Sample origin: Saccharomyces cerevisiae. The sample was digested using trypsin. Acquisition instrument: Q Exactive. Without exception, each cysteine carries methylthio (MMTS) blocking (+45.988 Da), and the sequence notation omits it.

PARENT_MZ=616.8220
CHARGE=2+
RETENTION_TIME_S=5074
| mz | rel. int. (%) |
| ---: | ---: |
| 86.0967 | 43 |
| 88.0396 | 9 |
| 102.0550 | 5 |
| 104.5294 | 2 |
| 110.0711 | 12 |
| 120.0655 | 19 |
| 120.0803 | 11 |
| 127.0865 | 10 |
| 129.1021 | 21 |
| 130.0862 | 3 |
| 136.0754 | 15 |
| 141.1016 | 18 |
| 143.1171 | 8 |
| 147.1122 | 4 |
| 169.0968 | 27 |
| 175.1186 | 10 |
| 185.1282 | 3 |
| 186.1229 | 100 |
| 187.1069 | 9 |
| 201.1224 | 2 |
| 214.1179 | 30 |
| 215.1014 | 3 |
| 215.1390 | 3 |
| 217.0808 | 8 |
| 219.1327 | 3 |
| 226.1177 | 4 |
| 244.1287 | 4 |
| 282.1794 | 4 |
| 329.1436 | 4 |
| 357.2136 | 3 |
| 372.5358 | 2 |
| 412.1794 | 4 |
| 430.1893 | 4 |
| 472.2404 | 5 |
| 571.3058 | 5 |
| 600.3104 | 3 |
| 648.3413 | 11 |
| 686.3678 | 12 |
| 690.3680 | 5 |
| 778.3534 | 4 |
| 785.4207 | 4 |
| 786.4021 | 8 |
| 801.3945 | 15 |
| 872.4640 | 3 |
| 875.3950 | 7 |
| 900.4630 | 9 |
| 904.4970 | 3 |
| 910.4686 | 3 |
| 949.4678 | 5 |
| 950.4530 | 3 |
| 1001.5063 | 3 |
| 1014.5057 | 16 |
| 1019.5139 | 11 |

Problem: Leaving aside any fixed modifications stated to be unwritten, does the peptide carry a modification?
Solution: No modification to report.

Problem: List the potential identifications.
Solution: NVDTIDKLDVT, 0.99

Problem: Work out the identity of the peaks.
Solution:
mz,ion
186.1229,a2
86.0967,imm. L/I
214.1179,b2
120.0655,y1
1014.5057,b9
1019.5139,y9
187.1069,int VD-CO
88.0396,imm. D
217.0808,int DT
786.4021,b7
102.0550,y1-H2O
472.2404,int DKLD
690.3680,y6
244.1287,int DK
329.1436,b3
430.1893,b4
412.1794,b4-H2O
215.1014,int VD
219.1327,y2
1001.5063,y9-H2O
215.1390,int TI
904.4970,y8
357.2136,int IDK
201.1224,y2-H2O

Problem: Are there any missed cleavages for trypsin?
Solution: No cut occurred after K7, so the count is 1.

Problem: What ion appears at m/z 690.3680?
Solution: The identity of the m/z 690.3680 peak is y6: the last 6 residues (DKLDVT), charge 1+.

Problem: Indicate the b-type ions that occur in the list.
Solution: b2, b3, b4, b7 and b9.

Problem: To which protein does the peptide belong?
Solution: Protein PAL1 (PAL1, Q05518), residues 234 to 244.